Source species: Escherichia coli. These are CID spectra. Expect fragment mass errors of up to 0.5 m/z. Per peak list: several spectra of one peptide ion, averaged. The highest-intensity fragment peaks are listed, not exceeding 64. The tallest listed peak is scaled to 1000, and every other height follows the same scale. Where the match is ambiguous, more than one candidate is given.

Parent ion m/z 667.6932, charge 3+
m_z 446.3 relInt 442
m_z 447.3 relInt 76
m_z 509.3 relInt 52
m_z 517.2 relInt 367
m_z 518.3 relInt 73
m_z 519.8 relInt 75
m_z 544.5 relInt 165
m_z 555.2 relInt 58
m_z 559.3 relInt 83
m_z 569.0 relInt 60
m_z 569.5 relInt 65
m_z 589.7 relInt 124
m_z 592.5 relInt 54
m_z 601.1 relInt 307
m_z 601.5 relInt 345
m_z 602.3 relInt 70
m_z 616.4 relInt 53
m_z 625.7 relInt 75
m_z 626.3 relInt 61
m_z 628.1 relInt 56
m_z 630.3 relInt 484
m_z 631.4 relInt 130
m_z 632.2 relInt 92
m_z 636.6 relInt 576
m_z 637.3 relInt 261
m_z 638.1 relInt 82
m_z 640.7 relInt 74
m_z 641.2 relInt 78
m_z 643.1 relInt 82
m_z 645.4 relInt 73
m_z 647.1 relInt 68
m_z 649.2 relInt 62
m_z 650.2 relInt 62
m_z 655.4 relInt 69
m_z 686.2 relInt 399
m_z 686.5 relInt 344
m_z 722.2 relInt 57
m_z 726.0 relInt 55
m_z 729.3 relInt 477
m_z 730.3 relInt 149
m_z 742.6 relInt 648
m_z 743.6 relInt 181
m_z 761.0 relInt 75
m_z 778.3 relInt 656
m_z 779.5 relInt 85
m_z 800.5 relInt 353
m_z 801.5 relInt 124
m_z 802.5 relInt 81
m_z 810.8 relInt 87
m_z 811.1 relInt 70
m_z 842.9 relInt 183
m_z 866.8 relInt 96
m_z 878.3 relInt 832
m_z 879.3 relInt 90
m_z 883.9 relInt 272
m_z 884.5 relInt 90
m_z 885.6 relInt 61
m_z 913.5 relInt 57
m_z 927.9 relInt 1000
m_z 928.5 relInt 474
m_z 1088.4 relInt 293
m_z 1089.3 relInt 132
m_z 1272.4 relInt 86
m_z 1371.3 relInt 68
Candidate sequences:
- YAPNLGSNAEALAVIAEAVK	confident, 99%
Mods: none | Theoretical neutral mass: 2000.0579 Da | Share of listed intensity explained: 68% | Backbone bonds with an ion: 13 of 19 | Residues whose order the peaks leave open: Y1-A2, P3-L5, S7-E10
Fragment annotation: y4 at 446.3, y4 isotope at 447.3, b10^2 at 509.3, y5 at 517.2, y5 isotope at 518.3, b11^2 at 544.5, b5 at 559.3, b12^2 at 601.5, b6 at 616.4, y6 at 630.3, y6 isotope at 631.4, b13^2 at 636.6, b14^2 at 686.2, y7 at 729.3, y7 isotope at 730.3, b15^2 at 742.6, b16^2 or y16^2 at 778.3, y8 at 800.5, y8 isotope at 801.5, b17^2 at 842.9, b18^2 at 878.3, y18^2 at 883.9, y9 at 913.5, b19^2 at 927.9, b11 at 1088.4, b11 isotope at 1089.3, b13 at 1272.4